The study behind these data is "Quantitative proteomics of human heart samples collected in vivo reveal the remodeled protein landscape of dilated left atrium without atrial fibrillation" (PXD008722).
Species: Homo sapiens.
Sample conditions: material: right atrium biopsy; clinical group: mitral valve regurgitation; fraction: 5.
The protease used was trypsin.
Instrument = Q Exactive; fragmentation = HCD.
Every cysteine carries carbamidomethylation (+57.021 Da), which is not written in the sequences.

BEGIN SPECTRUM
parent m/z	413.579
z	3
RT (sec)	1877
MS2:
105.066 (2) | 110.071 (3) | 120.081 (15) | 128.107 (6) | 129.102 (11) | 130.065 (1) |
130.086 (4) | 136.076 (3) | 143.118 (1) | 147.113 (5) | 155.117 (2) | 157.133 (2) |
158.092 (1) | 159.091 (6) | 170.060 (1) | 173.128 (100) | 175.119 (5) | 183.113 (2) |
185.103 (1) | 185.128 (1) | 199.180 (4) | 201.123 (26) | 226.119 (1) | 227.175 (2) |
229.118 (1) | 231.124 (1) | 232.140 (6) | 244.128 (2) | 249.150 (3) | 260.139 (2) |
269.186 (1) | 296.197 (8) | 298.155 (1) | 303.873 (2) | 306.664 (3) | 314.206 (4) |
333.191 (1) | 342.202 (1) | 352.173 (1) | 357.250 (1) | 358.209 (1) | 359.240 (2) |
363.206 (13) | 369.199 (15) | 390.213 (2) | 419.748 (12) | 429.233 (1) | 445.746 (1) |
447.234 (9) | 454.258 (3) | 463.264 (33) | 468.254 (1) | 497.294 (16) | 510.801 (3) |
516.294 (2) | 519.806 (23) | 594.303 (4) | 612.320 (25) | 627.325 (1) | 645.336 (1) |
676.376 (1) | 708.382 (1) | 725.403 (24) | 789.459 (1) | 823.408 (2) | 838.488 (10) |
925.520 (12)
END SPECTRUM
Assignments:
| m/z | ion |
|---|---|
| 110.071 | immonium H |
| 158.092 | y(1)-NH3 |
| 173.128 | a(2) |
| 175.119 | y(1) |
| 183.113 | b(2)-H2O |
| 185.103 | y(3)²⁺ |
| 199.180 | int II-CO |
| 201.123 | b(2) |
| 227.175 | int II |
| 229.118 | int LD |
| 232.140 | y(2) |
| 244.128 | int DK |
| 249.150 | y(4)²⁺ |
| 296.197 | b(3)-H2O |
| 306.664 | y(5)²⁺ |
| 314.206 | b(3) |
| 342.202 | int LLD |
| 352.173 | y(3)-NH3 |
| 363.206 | y(6)²⁺ |
| 369.199 | y(3) |
| 419.748 | y(7)²⁺ |
| 429.233 | int SLLD |
| 454.258 | y(8)-H2O²⁺ |
| 463.264 | y(8)²⁺ |
| 497.294 | y(4) |
| 510.801 | y(9)-H2O²⁺ |
| 519.806 | y(9)²⁺ |
| 612.320 | y(5) |
| 708.382 | y(6)-NH3 |
| 725.403 | y(6) |
| 838.488 | y(7) |
| 925.520 | y(8) |
Ranking:
* SIISLLDKHGR, probability 0.99
Molecular formula: C54H95N17O16 | Calculated mass: 1237.7143 Da | Matched intensity: 79% | Cleavages seen: 9 of 10 | Observed mass: 1237.715 Da | Order taken from the database: S1-I2